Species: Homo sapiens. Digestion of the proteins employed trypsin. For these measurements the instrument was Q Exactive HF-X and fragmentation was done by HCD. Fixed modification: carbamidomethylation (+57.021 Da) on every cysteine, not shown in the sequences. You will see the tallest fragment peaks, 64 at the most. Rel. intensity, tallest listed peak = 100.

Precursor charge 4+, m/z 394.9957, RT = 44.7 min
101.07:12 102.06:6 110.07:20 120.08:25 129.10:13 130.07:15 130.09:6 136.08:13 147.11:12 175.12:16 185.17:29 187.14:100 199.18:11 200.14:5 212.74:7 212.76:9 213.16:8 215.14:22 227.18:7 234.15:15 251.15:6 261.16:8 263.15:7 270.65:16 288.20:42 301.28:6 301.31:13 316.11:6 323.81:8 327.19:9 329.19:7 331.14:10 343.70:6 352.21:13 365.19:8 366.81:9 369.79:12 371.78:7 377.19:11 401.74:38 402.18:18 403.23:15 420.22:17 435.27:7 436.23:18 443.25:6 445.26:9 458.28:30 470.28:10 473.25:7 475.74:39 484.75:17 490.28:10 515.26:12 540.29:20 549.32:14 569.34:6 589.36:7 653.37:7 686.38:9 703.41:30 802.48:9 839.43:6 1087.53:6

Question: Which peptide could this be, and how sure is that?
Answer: NLHALILVNNKISK, probability 99%

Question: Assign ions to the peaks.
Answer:
  110.07 immonium H
  129.10 y1-H2O
  130.09 y1-NH3
  147.11 y1
  200.14 a2
  234.15 y2
  343.70 y6-NH3++
  352.21 y6++
  365.19 b3
  401.74 y7++
  435.27 int. LHAL
  436.23 b4
  458.28 y8++
  470.28 int. NNKI
  549.32 b5
  686.38 y6-NH3
  703.41 y6
  802.48 y7
Likely co-fragmented peptide: TLEGELHDLR, 3+, precursor 394.88. Ions: y1 175.12, b2 215.14, y2 288.20, y3 403.23, y4 540.29, y5 653.37, y7 839.43